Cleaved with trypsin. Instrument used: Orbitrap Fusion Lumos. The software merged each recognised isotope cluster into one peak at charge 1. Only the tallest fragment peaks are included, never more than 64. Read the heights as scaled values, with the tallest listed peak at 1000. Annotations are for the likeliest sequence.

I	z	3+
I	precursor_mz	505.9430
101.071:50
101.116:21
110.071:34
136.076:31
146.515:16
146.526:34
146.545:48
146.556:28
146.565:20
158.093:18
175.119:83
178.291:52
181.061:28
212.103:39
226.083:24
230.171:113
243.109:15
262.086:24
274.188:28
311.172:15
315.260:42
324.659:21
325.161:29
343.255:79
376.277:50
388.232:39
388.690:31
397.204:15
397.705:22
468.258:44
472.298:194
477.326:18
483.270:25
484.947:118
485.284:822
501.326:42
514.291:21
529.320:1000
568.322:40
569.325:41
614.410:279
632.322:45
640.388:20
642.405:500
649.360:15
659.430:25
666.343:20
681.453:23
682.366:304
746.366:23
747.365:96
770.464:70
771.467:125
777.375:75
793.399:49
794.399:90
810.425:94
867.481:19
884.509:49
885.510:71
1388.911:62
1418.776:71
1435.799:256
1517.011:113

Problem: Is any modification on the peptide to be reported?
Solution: Yes. To report: a TMT 6/10/11-plex tag on the N-terminus and oxidation on M7.

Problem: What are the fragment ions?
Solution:
  175.119 y1
  274.188 y2
  388.232 y3
  485.284 y4
  632.322 y5
  746.366 y6
  343.255 b1
  472.298 b2
  529.320 b3
  642.405 b4
  770.464 b5
  884.509 b6
  158.093 y1-NH3
  468.258 y4-NH3
  568.322 y5-CH4SO
  682.366 y6-CH4SO
  810.425 y7-CH4SO
  867.481 b6-NH3
  315.260 a1
  501.326 a3
  614.410 a4
  212.103 internal-PN
  243.109 internal-QN
  262.086 internal-NM[Oxidation]
  311.172 internal-PNV
  101.071 immonium Q
  230.171 whole tag

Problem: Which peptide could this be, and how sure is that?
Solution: {"[TMT6plex]-IEGIQNM[Oxidation]PNVR": "confident"}

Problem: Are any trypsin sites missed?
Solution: Zero missed sites.

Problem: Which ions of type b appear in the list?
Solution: b1, b2, b3, b4, b5 and b6.

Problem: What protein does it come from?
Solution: Sarcosine dehydrogenase, mitochondrial (Sardh, Q99LB7), residues 302 to 312.